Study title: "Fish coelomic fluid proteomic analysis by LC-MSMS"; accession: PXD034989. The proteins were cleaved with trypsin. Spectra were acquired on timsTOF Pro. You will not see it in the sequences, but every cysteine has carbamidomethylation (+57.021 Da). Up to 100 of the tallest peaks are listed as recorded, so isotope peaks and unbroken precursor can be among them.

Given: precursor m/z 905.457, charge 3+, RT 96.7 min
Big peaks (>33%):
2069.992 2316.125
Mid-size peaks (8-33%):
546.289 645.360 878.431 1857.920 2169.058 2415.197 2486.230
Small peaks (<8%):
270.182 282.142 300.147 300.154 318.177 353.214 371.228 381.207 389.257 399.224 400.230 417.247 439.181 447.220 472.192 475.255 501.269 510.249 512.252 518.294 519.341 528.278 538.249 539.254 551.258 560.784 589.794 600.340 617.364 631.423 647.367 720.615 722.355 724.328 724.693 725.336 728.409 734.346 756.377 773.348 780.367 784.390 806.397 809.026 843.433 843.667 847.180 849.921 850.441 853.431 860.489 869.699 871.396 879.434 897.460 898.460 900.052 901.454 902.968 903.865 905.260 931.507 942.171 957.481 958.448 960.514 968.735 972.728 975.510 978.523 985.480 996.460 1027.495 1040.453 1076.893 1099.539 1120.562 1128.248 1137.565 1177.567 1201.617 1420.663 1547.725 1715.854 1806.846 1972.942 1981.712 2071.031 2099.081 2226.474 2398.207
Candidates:
1) EVAVFVPDPEVWFLENDHLMVTK - 90%
Mods: none | Elemental formula: C127H188N28O36S | Theoretical neutral mass: 2713.3462 Da | Share of listed intensity explained: 66% | Backbone bonds with an ion: 10 of 22 | From protein: receptor protein-tyrosine kinase (LOC113113654, A0A6P6QQM7) | Residues the ladder does not order: E1-V2, P9-E15, H18-K23
Matched peaks: 2069.992 = y17, 2316.125 = y19, 2169.058 = y18, 546.289 = b5, 1857.920 = y15, 2486.230 = y21, 645.360 = b6, 2415.197 = y20, 417.247 = int VAVF, 300.154 = b3, 439.181 = int PDPE, 518.294 = a5, 528.278 = b5-H2O, 1972.942 = y16, 399.224 = b4, 371.228 = a4, 538.249 = int PDPEV, 728.409 = y6, 724.328 = int PDPEVW, 957.481 = y8, 318.177 = int AVF, 282.142 = b3-H2O, 270.182 = int VAV, 512.252 = int PEVW, 843.433 = y7, 617.364 = a6